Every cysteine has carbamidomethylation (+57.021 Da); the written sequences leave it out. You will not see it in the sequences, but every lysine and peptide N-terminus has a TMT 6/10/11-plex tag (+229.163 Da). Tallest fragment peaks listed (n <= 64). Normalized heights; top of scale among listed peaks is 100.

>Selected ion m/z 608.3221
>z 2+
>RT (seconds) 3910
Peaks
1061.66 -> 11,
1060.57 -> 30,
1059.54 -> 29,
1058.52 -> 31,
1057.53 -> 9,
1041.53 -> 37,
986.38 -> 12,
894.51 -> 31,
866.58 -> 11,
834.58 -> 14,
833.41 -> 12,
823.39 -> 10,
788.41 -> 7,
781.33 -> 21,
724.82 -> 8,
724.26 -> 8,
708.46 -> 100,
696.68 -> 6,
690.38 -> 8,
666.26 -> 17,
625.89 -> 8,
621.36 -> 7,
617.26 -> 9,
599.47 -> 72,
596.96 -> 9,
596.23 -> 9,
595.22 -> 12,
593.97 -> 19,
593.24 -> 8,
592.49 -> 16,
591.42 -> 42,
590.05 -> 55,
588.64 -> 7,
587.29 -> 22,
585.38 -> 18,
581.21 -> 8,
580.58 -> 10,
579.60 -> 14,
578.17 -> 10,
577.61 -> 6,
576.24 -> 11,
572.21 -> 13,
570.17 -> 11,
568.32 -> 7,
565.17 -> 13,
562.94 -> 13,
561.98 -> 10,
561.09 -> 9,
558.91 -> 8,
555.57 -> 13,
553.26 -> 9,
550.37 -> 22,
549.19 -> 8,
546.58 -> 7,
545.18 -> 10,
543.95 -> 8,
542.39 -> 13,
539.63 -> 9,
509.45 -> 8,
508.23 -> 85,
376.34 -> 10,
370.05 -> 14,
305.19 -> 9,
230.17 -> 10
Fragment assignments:
- y2-NH3, 305.19
- b2, 508.23
- y4, 595.22
- parent-H2O^2, 599.47
- b3, 621.36
- y5-H2O, 690.38
- y5, 708.46
- b4, 781.33
- y6, 823.39
- b5, 894.51
- b6, 1041.53
Likeliest peptide: YDLCIFR (0.99)
Molecular formula: C53[13C]4H87N12[15N]O14S; Precursor error: -2.0 ppm; Source protein: Histone-lysine N-methyltransferase SUV39H1 (Suv39h1, O54864); Location: 243-249; Organism: Mus musculus; Observed mass: 1214.630 Da

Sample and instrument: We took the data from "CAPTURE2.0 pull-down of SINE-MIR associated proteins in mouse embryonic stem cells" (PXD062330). The sample derives from Mus musculus. CAPTURE2.0 biotin pull-down eluates digested on S-Trap micro columns, TMTsixplex labelled and pooled; nanoLC on ACQUITY BEH C18 column coupled to Orbitrap Eclipse Tribrid, LC-MS/MS. The digest was prepared with trypsin. Fragmentation was carried out by CID, with Orbitrap Eclipse as the instrument. Low-resolution MS/MS; allow 0.5 m/z on fragment masses.